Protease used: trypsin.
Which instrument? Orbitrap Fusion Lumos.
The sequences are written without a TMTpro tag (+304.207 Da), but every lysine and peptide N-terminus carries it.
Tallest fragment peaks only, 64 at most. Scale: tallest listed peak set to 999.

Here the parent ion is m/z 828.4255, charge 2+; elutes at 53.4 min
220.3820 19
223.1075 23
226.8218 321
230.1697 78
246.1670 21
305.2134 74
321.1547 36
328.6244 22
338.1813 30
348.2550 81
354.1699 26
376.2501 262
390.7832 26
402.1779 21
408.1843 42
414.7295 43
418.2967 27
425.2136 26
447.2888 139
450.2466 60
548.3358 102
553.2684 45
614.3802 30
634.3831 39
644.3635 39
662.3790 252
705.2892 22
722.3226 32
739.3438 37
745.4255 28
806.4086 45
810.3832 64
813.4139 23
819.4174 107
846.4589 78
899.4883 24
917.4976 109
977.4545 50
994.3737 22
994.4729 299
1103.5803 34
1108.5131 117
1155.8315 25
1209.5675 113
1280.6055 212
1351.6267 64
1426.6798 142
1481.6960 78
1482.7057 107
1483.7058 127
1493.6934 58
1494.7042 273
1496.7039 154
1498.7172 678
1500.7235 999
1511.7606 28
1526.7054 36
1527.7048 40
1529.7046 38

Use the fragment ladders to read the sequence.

Precursor: m/z 828.4255; charge: 2+; neutral mass: 1654.836 Da.

We read the y series from the C-terminus, starting from water plus a proton (19.018):
y2 338.1813: +319.1635 = a mass that would fit R + Y
y3 425.2136: +87.0323 = S
y4 553.2684: +128.0548 = Q
y5 739.3438: +186.0754 = W
y6 810.3832: +71.0394 = A
y8 994.4729: +184.0897 = a mass that would fit P + S
y9 1108.5131: +114.0402 = N
y10 1209.5675: +101.0544 = T
y11 1280.6055: +71.0380 = A
Delta (MH+ - last y): 375.24 = A with the terminal +304.21

b ladder as read from the N-terminus, with a proton (1.007) as the base:
b1 376.2501: +375.2428 = A with the terminal +304.21
b2 447.2888: +71.0387 = A
b3 548.3358: +101.0470 = T
b4 662.3790: +114.0432 = N
b6 846.4589: +184.0799 = a mass that would fit P + S
b7 917.4976: +71.0387 = A
b8 1103.5803: +186.0827 = W

So far the sequence reads AATN[gap 184.0799]AWQS[gap 319.1635], with masses in place of the unread parts.

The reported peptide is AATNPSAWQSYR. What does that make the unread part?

- PS: calculated 184.085, observed 184.0799
- YR: calculated 319.164, observed 319.1635
Total: 1654.839 Da calculated, 1654.836 Da from the precursor.

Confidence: 0.99
Annotation:
y(8)+ 994.4729
b(1)+ 376.2501
b(4)+ 662.3790
y(11)+ 1280.6055
b(2)+ 447.2888
y(9)+ 1108.5131
y(10)+ 1209.5675
b(7)+ 917.4976
precursor-H2O++ 819.4174
b(3)+ 548.3358
a(1)+ 348.2550
b(6)+ 846.4589
intact tag 305.2134
y(6)+ 810.3832
y(8)-NH3+ 977.4545
y(4)+ 553.2684
y(3)-NH3+ 408.1843
a(4)+ 634.3831
b(4)-H2O+ 644.3635
y(5)+ 739.3438
y(2)-NH3+ 321.1547
b(8)+ 1103.5803
y(5)-NH3+ 722.3226
y(2)+ 338.1813
y(3)+ 425.2136
b(7)-H2O+ 899.4883
internal-WQS 402.1779